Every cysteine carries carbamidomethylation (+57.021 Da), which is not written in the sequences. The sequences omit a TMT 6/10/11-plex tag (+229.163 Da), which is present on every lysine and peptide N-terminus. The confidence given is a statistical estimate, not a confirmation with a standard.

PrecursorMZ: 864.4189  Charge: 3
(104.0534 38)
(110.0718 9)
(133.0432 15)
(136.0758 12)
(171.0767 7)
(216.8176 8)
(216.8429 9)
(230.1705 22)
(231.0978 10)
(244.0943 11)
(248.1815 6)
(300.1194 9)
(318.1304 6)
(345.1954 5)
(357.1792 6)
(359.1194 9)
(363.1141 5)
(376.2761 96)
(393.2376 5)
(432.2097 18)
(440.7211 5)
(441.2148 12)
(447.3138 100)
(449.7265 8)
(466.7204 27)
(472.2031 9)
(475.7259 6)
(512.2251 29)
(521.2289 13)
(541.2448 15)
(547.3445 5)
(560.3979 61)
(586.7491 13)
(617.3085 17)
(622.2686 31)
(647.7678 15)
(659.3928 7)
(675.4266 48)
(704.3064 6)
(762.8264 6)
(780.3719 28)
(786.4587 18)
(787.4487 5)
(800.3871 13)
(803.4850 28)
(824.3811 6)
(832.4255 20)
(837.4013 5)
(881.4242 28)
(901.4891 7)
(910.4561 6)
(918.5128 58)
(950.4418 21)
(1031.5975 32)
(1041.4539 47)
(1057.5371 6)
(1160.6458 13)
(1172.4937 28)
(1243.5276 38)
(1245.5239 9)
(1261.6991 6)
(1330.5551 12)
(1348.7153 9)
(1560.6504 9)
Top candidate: DQGSYTCMASTELDQDLAK
Estimated probability: 99%
PTMs: only the fixed ones
Elemental formula: C102[13C]8H177N25[15N]2O40S2
Calculated monoisotopic mass: 2590.2297 Da
Explained intensity: 71%
Bond coverage: 16 of 18
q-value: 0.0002
Order taken from the database: Q2-S4
Peak annotations: y(1)+ (376.2761); y(2)+ (447.3138); y(3)+ (560.3979); y(4)+ (675.4266); y(5)+ (803.4850); y(6)+ (918.5128); y(7)+ (1031.5975); y(8)+ (1160.6458); y(9)+ (1261.6991); y(10)+ (1348.7153); b(1)+ (345.1954); b(4)+ (617.3085); b(5)+ (780.3719); b(6)+ (881.4242); b(7)+ (1041.4539); b(8)+ (1172.4937); b(9)+ (1243.5276); b(10)+ (1330.5551); b(12)+ (1560.6504); y(5)-NH3+ (786.4587); y(5)-H2O++ (393.2376); y(6)-NH3+ (901.4891); internal-TE (231.0978); internal-DQ (244.0943); internal-STE-H2O (300.1194); internal-STE (318.1304); internal-LDQ (357.1792); internal-DQD (359.1194); internal-CMA (363.1141); internal-LDQD (472.2031); M immonium (104.0534); C(cam) immonium (133.0432); Y immonium (136.0758); intact tag (230.1705)

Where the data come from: The sample is from Rattus norvegicus. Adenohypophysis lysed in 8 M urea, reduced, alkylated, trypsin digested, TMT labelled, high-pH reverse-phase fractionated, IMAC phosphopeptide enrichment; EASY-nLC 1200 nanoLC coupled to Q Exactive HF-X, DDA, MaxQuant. Sample details: material: adenohypophysis; multiplexed conditions: negative control and GnRH (gonadorelin) treated. Enzymatic digestion was performed using trypsin. Fragmented using HCD.